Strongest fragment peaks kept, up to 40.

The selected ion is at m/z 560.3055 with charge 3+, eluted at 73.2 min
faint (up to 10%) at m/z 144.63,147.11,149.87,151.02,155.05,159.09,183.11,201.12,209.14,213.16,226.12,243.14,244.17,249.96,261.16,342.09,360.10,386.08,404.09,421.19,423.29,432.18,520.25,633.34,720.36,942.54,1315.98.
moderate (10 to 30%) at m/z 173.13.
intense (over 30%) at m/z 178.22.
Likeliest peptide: SLFM(ox)NKPLVIVC(cam)NK (0.99)
Formula: C75H127N19O20S2; Monoisotopic mass: 1677.8946 Da; Precursor mass error: +0.0 ppm; Intensity explained: 30%; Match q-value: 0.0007; Measured neutral mass: 1677.895 Da; Order not shown by the fragments: S1-L2, F3-K6, P7-V9
Assigned peaks:
173.13 → a2
942.54 → y8
421.19 → y3
520.25 → y4
633.34 → y5
261.16 → y2
147.11 → y1
201.12 → b2
243.14 → y2-H2O
183.11 → b2-H2O
423.29 → int(PLVI)

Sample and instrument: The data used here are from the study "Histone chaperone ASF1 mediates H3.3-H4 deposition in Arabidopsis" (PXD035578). The sample was sourced from Arabidopsis thaliana. The sample: strain: Col-0; method: IP-MS, 140 min gradient, Orbitrap. Digestion of the proteins employed trypsin. The fragmentation method was HCD.